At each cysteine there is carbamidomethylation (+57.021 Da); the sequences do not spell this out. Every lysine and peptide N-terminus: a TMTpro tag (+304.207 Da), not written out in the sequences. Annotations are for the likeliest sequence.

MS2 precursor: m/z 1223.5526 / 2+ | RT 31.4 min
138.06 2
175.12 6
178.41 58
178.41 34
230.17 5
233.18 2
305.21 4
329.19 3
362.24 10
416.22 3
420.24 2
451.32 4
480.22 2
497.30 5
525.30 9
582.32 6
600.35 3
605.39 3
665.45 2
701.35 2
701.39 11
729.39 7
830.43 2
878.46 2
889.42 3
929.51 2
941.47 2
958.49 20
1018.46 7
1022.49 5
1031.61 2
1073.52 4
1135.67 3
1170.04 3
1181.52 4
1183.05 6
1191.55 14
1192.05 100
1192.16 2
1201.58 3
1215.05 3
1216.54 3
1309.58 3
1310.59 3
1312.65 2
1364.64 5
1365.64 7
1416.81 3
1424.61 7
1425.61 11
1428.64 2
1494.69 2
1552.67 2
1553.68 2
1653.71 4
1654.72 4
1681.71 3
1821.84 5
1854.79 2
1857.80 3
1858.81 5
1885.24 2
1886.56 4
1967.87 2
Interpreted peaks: y1 (175.12); intact tag (305.21); y3-64 (329.19); b1 (362.24); y4-64 (416.22); y4 (480.22); a2 (497.30); b2 (525.30); b3 (582.32); y6-64 (600.35); a4 (701.39); b4 (729.39); y8-64 (830.43); b5 (889.42); y9-64 (958.49); b6 (1018.46); y9 (1022.49); y10-64 (1073.52); b7 (1181.52); prec-64^2 (1191.55); y11-64 (1201.58); prec-17^2 (1215.05); b8 (1309.58); b8 isotope (1310.59); y12-64 (1364.64); y12-64 isotope (1365.64); b9 (1424.61); b9 isotope (1425.61); y12 (1428.64); b10 (1552.67); b10 isotope (1553.68); a11 (1653.71); a11 isotope (1654.72); b11 (1681.71); y16-64 (1857.80); y16-64 isotope (1858.81)
Hits:
1) GYGFCEYQDQETALSAM[+15.9949]R (confident)
Modified residues: oxidation on M17
Calculated mass: 2445.0902 Da
Backbone bonds with an ion: 13 of 17
Neutral mass: 2445.091 Da
Order taken from the database: T12-L14, S15-M17

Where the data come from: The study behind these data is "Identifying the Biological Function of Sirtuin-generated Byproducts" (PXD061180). The sample is from Homo sapiens. The peptides result from digestion with trypsin. Tandem mass spectra were obtained on Orbitrap Fusion Lumos by means of HCD fragmentation.